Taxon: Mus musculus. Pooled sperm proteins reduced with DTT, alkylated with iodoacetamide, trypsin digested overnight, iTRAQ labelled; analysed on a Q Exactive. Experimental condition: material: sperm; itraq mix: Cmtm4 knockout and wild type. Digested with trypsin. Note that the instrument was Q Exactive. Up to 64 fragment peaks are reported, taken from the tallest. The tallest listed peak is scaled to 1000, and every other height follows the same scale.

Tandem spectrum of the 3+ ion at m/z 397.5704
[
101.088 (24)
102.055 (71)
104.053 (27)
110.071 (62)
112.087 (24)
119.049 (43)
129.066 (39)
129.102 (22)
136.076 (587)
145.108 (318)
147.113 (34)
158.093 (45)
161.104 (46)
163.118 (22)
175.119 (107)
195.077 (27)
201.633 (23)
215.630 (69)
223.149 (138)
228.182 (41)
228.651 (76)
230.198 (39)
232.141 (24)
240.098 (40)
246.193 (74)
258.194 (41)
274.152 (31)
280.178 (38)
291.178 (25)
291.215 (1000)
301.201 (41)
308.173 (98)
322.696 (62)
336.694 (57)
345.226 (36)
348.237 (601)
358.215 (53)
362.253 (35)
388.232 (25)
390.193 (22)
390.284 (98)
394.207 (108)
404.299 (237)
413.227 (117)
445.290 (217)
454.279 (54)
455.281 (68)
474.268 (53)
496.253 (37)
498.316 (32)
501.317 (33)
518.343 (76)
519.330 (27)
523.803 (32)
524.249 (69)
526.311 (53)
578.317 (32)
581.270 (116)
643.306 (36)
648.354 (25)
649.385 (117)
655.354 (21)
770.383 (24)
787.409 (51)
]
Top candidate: (itraq4)-ERIEDIK(itraq4)
Assignment confidence: 50%
Close rivals: (itraq4)-ERLEDLK(itraq4), 50%
Peak annotations, taking the likeliest candidate: E immonium (102.055) | R-NH3 immonium (112.087) | cleaved tag (145.108) | b2²⁺ (215.630) | b1 (274.152) | y1 (291.215) | b4²⁺ (336.694) | b5²⁺ (394.207) | y2 (404.299) | b2-NH3 (413.227) | y3-H2O (501.317) | y3 (519.330) | b3-NH3 (526.311) | b4-NH3 (655.354) | b5-NH3 (770.383) | b5 (787.409)